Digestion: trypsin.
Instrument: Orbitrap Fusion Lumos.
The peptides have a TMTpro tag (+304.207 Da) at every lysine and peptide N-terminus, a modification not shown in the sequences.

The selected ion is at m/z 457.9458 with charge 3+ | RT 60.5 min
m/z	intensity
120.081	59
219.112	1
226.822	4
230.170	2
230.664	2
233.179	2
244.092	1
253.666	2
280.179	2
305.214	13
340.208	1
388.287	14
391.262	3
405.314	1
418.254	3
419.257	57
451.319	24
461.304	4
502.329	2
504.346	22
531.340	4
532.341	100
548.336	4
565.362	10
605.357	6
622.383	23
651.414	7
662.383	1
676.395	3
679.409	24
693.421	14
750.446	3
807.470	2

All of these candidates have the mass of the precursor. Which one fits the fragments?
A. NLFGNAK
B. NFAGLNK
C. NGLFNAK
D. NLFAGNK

D, NLFAGNK.

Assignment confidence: 99%
Fragment ions: y1 451.319 | y2 565.362 | y3 622.383 | y4 693.421 | b1 419.257 | b2 532.341 | b3 679.409 | b4 750.446 | b5 807.470 | y2-NH3 548.336 | y3-NH3 605.357 | y4-NH3 676.395 | b3-NH3 662.383 | a1 391.262 | a2 504.346 | a3 651.414 | internal FA 219.112 | imm(F) 120.081 | tag ion 305.214